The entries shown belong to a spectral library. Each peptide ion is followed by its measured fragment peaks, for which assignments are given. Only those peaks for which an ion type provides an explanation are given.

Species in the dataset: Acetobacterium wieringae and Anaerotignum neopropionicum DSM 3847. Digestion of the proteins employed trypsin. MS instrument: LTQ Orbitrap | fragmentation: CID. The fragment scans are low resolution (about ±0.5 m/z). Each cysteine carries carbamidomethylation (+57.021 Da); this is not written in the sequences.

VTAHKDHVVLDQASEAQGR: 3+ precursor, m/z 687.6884
431.25 33 y4
485.52 16 b9-H2O^2
494.46 46 b9^2
542.00 19 b10-H2O^2
550.84 45 b10^2
560.44 20 y5
608.52 100 b11^2
621.25 8 y17^3
647.35 98 y6
648.45 21 y6+i
672.66 89 b12^2
708.13 68 b13^2
718.41 64 y7
719.52 18 y7+i
751.60 24 b14^2
816.00 31 b15^2
827.26 10 y15^2
842.54 7 b16-H2O^2
846.46 43 y8
851.52 12 b16^2
888.53 12 b8
895.67 14 y16^2
915.76 31 b17^2
944.37 8 b18^2 or y9-NH3
961.53 52 y9
962.56 16 y9+i
987.45 8 b9
1074.46 45 y10
1075.61 17 y10+i
1173.66 14 y11
1174.77 7 y11+i
Estimated probability: 99%